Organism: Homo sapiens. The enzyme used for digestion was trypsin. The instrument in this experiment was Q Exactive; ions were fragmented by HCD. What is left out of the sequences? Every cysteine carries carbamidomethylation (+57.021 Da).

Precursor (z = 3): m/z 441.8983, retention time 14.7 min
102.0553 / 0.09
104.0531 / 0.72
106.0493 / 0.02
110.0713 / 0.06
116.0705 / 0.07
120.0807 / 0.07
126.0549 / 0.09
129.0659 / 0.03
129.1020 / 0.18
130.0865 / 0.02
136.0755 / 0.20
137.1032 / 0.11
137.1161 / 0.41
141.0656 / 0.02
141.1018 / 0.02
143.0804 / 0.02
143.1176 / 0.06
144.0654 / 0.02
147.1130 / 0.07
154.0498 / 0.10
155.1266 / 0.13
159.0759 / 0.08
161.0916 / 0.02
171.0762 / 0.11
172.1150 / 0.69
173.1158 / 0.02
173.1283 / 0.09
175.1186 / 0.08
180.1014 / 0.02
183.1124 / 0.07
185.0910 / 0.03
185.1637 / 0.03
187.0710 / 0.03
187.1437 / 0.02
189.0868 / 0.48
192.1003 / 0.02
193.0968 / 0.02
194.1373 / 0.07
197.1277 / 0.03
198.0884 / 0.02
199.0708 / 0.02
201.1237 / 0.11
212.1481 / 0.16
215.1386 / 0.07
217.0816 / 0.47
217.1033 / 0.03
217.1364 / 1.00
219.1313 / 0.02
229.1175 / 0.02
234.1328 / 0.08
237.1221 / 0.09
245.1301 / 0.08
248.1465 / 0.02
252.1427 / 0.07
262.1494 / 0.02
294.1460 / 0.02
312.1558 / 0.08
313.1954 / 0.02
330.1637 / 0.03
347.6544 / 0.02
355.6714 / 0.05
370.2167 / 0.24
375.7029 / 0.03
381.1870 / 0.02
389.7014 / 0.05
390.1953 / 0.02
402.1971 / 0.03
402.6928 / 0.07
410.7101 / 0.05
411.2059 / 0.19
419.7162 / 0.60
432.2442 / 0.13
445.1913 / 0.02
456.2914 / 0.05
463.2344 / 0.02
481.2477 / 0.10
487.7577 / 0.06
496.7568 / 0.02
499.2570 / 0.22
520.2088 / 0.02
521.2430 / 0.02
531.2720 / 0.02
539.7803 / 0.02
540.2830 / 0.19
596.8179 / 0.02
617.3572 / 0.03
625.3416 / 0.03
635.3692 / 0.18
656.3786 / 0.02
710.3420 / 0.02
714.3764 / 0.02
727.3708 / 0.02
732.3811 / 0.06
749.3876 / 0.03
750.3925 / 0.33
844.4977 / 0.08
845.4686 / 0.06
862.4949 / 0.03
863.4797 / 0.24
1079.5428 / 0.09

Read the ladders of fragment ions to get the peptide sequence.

For precursor m/z 441.8983 and charge 3+: neutral mass 1322.673 Da.

y ladder (C-terminus first), start = water + proton (19.018):
y1 155.1266: +136.1088 = K(+8.01)
y2 212.1481: +57.0215 = G
y3 313.1954: +101.0473 = T
y4 370.2167: +57.0213 = G
y5 499.2570: +129.0403 = E
y6 635.3692: +136.1122 = K(+8.01)
y7 750.3925: +115.0233 = D
y8 863.4797: +113.0872 = L/I
y10 1079.5428: +216.0631 = a gap, perhaps D + T, or E + S
The whole peptide (MH+) lies 244.14 above the last y ion, matching a gap, perhaps F + P, or L/I + M

That gives <244.14><216.0631>LDK[Label:13C(6)15N(2)]EGTGK[Label:13C(6)15N(2)]; these steps do not settle the rest. L stands for leucine or isoleucine, which have the same mass.

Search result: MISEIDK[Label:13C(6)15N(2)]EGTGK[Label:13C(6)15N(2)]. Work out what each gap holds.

244.14 = MI (calculated 244.125)
216.0631 = SE (calculated 216.075)
Total: 1322.672 Da calculated, 1322.673 Da from the precursor.

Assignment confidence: 99%
Annotation:
mz,ion
217.1364,a(2)
104.0531,imm(M)
137.1161,y(1)-H2O
750.3925,y(7)
863.4797,y(8)
370.2167,y(4)
499.2570,y(5)
540.2830,y(10)++
635.3692,y(6)
212.1481,y(2)
432.2442,y(8)++
155.1266,y(1)
481.2477,y(5)-H2O
102.0553,imm(E)
1079.5428,y(10)
312.1558,int ISE-H2O
245.1301,b(2)
194.1373,y(2)-H2O
487.7577,y(9)-H2O++
845.4686,y(8)-H2O
732.3811,y(7)-H2O
330.1637,int ISE
375.7029,y(7)++
617.3572,y(6)-H2O
445.1913,int SEID
313.1954,y(3)
531.2720,y(10)-H2O++
496.7568,y(9)++
381.1870,int DK[Label:13C(6)15N(2)]E
596.8179,y(11)++